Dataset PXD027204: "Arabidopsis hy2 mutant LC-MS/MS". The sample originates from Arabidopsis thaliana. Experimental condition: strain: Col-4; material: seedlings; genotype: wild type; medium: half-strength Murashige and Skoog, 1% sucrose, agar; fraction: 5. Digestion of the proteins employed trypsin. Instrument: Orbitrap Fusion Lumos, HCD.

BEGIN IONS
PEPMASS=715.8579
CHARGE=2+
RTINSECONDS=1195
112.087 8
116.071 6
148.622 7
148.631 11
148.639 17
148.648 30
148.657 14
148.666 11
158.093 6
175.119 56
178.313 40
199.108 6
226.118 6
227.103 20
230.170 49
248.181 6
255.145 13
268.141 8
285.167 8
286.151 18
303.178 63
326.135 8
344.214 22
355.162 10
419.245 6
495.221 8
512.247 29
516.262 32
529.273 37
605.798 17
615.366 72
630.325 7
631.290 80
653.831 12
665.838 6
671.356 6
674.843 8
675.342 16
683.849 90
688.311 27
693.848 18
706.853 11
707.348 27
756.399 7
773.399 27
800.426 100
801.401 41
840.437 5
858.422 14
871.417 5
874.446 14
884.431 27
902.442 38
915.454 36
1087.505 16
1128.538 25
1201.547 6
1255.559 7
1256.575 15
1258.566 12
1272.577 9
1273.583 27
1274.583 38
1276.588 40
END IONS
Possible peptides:
1) [TMT6plex]-NGDDGLTPEQR [confident]
Mods: a TMT 6/10/11-plex tag on the N-terminus
Matched intensity: 57%
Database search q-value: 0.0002
What each peak is:
- 175.119: y1+ +R
- 303.178: y2+ +Q
- 529.273: y4+ +PE
- 630.325: y5+ +T
- 800.426: y7+ +GL
- 915.454: y8+ +D
- 1087.505: y10+ +GD
- 344.214: b1+ +[TMT6plex]-N
- 516.262: b3+ +GD
- 631.290: b4+ +D
- 688.311: b5+ +G
- 801.401: b6+ +L
- 902.442: b7+ +T
- 1128.538: b9+ +PE
- 158.093: y1-NH3+
- 285.167: y2-H2O+
- 286.151: y2-NH3+
- 512.247: y4-NH3+
- 884.431: b7-H2O+
- 773.399: a6+
- 874.446: a7+
- 706.853: precursor-H2O++
- 707.348: precursor-NH3++
- 199.108: TP internal
- 227.103: PE internal
- 355.162: PEQ internal
- 112.087: R-NH3 immonium
- 230.170: cleaved tag